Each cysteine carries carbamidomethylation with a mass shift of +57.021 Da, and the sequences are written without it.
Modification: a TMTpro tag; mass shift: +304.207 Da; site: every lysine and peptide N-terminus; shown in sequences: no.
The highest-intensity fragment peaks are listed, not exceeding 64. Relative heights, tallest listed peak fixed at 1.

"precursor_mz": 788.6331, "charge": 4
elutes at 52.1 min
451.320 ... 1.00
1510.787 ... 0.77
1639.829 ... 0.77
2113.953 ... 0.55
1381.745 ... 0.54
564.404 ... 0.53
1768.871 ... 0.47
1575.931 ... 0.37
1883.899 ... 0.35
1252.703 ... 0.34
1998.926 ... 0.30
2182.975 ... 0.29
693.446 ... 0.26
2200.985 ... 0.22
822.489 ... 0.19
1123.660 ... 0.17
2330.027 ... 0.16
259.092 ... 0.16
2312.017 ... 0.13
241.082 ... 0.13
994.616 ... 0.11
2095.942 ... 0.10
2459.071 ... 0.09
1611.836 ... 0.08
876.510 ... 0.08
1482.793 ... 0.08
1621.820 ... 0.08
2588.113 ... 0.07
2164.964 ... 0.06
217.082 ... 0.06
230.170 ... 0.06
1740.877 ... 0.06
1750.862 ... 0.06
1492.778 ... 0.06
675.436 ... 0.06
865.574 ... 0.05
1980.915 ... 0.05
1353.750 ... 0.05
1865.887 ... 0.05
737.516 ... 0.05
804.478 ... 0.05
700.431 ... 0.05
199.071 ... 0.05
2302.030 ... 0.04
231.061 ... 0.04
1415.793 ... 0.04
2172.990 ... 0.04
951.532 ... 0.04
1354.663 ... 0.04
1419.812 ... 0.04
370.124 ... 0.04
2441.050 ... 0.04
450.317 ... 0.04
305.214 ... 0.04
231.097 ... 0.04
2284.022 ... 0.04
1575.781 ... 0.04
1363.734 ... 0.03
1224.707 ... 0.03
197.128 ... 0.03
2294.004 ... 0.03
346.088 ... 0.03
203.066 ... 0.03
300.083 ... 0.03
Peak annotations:
m/z 451.320: y1
m/z 564.404: y2
m/z 693.446: y3
m/z 822.489: y4
m/z 951.532: y5
m/z 737.516: b1
m/z 865.574: b3
m/z 994.616: b4
m/z 1123.660: b5
m/z 1252.703: b6
m/z 1381.745: b7
m/z 1510.787: b8
m/z 1639.829: b9
m/z 1768.871: b10
m/z 1883.899: b11
m/z 1998.926: b12
m/z 2113.953: b13
m/z 2200.985: b14
m/z 2330.027: b15
m/z 2459.071: b16
m/z 2588.113: b17
m/z 675.436: y3-H2O
m/z 804.478: y4-H2O
m/z 1363.734: b7-H2O
m/z 1492.778: b8-H2O
m/z 1621.820: b9-H2O
m/z 1750.862: b10-H2O
m/z 1865.887: b11-H2O
m/z 1980.915: b12-H2O
m/z 2095.942: b13-H2O
m/z 2182.975: b14-H2O
m/z 2312.017: b15-H2O
m/z 2441.050: b16-H2O
m/z 1224.707: a6
m/z 1353.750: a7
m/z 1482.793: a8
m/z 1611.836: a9
m/z 1740.877: a10
m/z 2172.990: a14
m/z 2302.030: a15
m/z 199.071: internal-SE-H2O
m/z 203.066: internal-DS
m/z 217.082: internal-SE
m/z 231.061: internal-DD
m/z 231.097: internal-EE-CO
m/z 241.082: internal-EE-H2O
m/z 259.092: internal-EE
m/z 346.088: internal-DDD
m/z 305.214: whole tag
Assignment: KGAEEEEEEEDDDSEEEIK
Reliability: very high, 99%
Modified residues: only the fixed ones
Mass error: -0.0 ppm
Explained intensity: 90%
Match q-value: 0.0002
Residues the ladder does not order: G2-A3

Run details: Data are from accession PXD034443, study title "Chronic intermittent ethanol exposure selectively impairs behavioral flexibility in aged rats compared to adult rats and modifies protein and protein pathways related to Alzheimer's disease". This sample is of Rattus norvegicus origin. Sample conditions: material: hippocampus; time: young adult (8 weeks old at start); tmt mix: ethanol gavage and water gavage rats; fraction: 8. Enzyme used for proteolysis: trypsin. Measurements were performed with Q Exactive HF as the instrument.